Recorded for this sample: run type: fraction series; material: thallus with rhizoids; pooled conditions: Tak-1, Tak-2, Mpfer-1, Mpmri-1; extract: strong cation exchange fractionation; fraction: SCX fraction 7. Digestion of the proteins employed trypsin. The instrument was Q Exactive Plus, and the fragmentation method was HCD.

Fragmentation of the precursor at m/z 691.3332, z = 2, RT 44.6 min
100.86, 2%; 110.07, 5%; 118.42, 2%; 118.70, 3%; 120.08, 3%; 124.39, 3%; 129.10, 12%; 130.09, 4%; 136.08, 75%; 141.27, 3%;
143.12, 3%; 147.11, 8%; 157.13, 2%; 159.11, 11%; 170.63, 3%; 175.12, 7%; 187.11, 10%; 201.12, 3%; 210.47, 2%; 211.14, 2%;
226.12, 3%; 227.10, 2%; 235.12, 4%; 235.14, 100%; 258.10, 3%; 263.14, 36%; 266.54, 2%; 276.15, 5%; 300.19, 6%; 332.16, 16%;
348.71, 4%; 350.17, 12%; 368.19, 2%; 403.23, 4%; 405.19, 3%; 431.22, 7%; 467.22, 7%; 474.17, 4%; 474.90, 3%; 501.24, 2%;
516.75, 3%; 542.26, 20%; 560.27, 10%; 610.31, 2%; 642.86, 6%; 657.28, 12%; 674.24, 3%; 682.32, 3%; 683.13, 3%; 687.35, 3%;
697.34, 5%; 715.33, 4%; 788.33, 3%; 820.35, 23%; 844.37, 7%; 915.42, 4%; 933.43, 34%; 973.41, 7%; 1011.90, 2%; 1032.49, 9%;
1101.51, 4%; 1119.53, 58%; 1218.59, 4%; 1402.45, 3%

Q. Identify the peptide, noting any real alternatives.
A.
1. YVSVLYDHEEK: 99%

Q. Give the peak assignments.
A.
y1 147.11
y2 276.15
y3 405.19
y4 542.26
y5 657.28
y6 820.35
y7 933.43
y7^2 467.22
y8 1032.49
y8^2 516.75
y9 1119.53
y9^2 560.27
y10 1218.59
b2 263.14
b3 350.17
y1-H2O 129.10
y1-NH3 130.09
y7-H2O 915.42
y9-H2O 1101.51
b3-H2O 332.16
b4-H2O 431.22
a2 235.14
parent-H2O^2 682.32
internal VS-CO 159.11
internal VS 187.11
internal SVL 300.19
immonium H 110.07
immonium Y 136.08

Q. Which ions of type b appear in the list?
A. b2 and b3.